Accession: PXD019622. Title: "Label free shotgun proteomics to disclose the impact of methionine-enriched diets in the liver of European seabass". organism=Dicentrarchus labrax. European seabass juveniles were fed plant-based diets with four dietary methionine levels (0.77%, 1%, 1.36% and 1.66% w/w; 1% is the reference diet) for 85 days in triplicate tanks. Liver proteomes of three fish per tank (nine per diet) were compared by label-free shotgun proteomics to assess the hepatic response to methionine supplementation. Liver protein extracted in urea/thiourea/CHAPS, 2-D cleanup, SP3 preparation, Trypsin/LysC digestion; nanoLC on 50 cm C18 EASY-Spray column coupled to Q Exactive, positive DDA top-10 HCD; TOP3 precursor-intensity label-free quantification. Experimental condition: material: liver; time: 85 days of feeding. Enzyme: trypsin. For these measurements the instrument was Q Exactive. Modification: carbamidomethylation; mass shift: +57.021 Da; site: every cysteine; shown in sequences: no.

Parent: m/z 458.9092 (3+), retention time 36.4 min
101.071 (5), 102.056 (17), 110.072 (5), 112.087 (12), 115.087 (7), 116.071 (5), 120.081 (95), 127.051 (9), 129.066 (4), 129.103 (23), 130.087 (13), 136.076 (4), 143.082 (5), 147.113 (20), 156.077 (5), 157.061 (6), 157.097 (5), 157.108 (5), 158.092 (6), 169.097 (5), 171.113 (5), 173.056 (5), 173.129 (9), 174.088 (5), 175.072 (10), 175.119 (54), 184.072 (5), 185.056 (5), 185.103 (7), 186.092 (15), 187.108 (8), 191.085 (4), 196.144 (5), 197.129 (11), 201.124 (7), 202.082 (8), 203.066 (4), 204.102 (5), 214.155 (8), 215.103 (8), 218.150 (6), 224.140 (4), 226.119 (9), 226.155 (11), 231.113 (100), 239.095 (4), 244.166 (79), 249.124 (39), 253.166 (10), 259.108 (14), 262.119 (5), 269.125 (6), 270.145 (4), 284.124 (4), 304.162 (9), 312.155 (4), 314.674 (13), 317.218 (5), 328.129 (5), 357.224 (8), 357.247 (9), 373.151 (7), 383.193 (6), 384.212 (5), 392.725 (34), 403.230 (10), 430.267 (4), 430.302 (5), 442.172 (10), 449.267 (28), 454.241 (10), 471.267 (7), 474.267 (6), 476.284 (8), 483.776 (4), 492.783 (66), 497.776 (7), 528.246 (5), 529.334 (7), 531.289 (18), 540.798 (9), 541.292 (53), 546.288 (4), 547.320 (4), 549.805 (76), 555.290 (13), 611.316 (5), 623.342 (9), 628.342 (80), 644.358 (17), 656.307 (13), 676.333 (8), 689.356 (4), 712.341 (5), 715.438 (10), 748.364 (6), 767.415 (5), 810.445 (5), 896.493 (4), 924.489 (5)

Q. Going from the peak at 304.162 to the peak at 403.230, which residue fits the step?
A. The gap comes to 99.068. The residue that fits is valine (V), residue mass 99.068.

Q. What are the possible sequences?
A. EFNSLRPGAVER
Assignment confidence: 0.99
Other possibilities: -

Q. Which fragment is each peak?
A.
* 175.119 = y(1) +R
* 304.162 = y(2) +E
* 403.230 = y(3) +V
* 474.267 = y(4) +A
* 531.289 = y(5) +G
* 628.342 = y(6) +P
* 314.674 = y(6)^2
* 392.725 = y(7)^2 +R
* 449.267 = y(8)^2 +L
* 492.783 = y(9)^2 +S
* 549.805 = y(10)^2 +N
* 623.342 = y(11)^2 +F
* 157.108 = y(1)-H2O
* 158.092 = y(1)-NH3
* 611.316 = y(6)-NH3
* 767.415 = y(7)-NH3
* 384.212 = y(7)-NH3^2
* 483.776 = y(9)-H2O^2
* 540.798 = y(10)-H2O^2
* 541.292 = y(10)-NH3^2
* 259.108 = b(2)-H2O
* 373.151 = b(3)-H2O
* 102.056 = a(1)
* 249.124 = a(2)
* 101.071 = int. GA-CO
* 129.066 = int. GA
* 171.113 = int. AV
* 173.129 = int. SL-CO
* 174.088 = int. NS-CO
* 184.072 = int. NS-H2O
* 201.124 = int. SL
* 202.082 = int. NS
* 226.119 = int. PGA
* 262.119 = int. FN
* 357.224 = int. SLR
* 471.267 = int. NSLR
* 112.087 = imm R-NH3
* 120.081 = imm F

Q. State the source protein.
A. APOBEC1 complementation factor (a1cf, A0A8C4F0L1), residues 275 to 286.

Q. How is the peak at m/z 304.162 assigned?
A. Peak at m/z 304.162, assigned y(2): the last 2 residues (ER), charge 1+.